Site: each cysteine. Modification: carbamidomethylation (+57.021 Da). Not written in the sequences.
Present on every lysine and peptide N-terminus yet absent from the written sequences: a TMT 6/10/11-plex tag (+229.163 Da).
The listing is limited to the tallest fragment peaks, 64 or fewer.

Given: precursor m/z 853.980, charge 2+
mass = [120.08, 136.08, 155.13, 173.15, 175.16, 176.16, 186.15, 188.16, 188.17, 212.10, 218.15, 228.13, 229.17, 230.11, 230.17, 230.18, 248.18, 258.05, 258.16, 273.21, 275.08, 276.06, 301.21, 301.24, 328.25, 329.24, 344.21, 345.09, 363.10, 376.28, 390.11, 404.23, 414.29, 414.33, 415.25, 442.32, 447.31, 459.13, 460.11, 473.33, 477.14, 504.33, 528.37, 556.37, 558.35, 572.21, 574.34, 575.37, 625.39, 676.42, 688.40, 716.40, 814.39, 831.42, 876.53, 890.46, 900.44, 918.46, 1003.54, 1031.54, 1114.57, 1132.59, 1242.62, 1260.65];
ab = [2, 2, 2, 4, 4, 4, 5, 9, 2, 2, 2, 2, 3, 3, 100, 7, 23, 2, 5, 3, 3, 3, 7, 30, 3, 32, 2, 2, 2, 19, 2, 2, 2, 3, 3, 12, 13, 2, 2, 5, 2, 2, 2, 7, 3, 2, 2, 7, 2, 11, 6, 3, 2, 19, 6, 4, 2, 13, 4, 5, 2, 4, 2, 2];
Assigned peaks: 212.10 internal-TQ-H2O; 228.13 internal-LN; 230.11 internal-TQ; 230.17 intact tag; 275.08 internal-NC; 276.06 internal-CD; 301.24 a(1); 329.24 b(1); 345.09 internal-CDS-H2O; 363.10 internal-CDS; 376.28 y(1); 390.11 internal-NCD; 414.33 a(2); 442.32 b(2); 447.31 y(2); 477.14 internal-NCDS; 528.37 a(3); 556.37 b(3); 558.35 y(3)-NH3; 575.37 y(3); 676.42 y(4); 688.40 a(4); 716.40 b(4); 814.39 b(5)-NH3; 831.42 b(5); 876.53 y(6); 890.46 a(6); 900.44 b(6)-H2O; 918.46 b(6); 1003.54 a(7); 1031.54 b(7); 1114.57 b(8)-H2O; 1132.59 b(8); 1260.65 b(9)
First choice: VLNCDSITQAK - 99%
Molecular formula: C67[13C]8H129N17[15N]2O23S
Monoisotopic mass: 1705.9439 Da
Intensity explained: 74%
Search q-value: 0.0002
Source protein: Plexin-A3 (Plxna3, D3ZPX4)
Organism: Rattus norvegicus

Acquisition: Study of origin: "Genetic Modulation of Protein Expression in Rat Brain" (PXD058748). Taxonomy: Rattus norvegicus. Sample conditions: material: whole brain. Digest: trypsin. Spectra were recorded on Orbitrap Fusion using HCD fragmentation.